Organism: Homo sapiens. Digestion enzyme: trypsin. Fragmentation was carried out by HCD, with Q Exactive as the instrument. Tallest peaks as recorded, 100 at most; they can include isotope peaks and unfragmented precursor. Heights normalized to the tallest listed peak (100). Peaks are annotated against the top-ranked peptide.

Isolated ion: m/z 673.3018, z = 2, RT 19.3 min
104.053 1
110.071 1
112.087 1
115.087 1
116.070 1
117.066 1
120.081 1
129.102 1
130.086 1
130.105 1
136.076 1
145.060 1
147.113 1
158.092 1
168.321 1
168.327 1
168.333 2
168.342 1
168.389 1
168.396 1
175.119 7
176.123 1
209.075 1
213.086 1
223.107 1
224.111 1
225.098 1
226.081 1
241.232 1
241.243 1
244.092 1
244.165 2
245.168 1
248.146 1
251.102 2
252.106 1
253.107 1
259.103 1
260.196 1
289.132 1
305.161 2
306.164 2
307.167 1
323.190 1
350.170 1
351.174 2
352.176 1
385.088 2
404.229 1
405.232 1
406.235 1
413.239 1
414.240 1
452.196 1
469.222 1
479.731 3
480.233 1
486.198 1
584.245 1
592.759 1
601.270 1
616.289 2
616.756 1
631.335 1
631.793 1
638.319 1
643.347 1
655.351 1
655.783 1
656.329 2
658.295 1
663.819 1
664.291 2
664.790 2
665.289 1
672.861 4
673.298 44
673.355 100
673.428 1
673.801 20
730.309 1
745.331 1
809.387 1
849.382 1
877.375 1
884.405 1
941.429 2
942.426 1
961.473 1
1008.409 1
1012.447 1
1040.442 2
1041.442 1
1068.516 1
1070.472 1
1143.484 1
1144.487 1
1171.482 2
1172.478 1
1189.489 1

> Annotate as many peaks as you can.
175.119 -> y1 +R, 469.222 -> y3 +YM, 616.289 -> y4 +F, 745.331 -> y5 +E, 479.731 -> y7++ +GR, 145.060 -> b2 +SG, 259.103 -> b3 +N, 601.270 -> b6 +EGR, 730.309 -> b7 +E, 877.375 -> b8 +F, 1040.442 -> b9 +Y, 1171.482 -> b10 +M, 158.092 -> y1-NH3, 289.132 -> y2-NH3, 452.196 -> y3-NH3, 884.405 -> y6-NH3, 941.429 -> y7-NH3, 1070.472 -> y8-NH3, 592.759 -> y9-NH3++, 584.245 -> b6-NH3, 117.066 -> a2, 849.382 -> a8, 1012.447 -> a9, 1143.484 -> a10, 664.291 -> prec-H2O++, 664.790 -> prec-NH3++, 673.298 -> prec++, 226.081 -> int NE-H2O, 244.092 -> int NE, 104.053 -> Imm-M, 112.087 -> Imm-R-NH3, 120.081 -> Imm-F, 136.076 -> Imm-Y, 176.123 -> y1 13C, 480.233 -> y7++ 13C, 665.289 -> prec-NH3++ 13C, 673.801 -> prec++ 13C, 942.426 -> y7-NH3 13C, 1041.442 -> b9 13C, 1144.487 -> a10 13C, 1172.478 -> b10 13C

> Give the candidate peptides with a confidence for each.
SGNEGREFYMR
Certainty: firm, 99%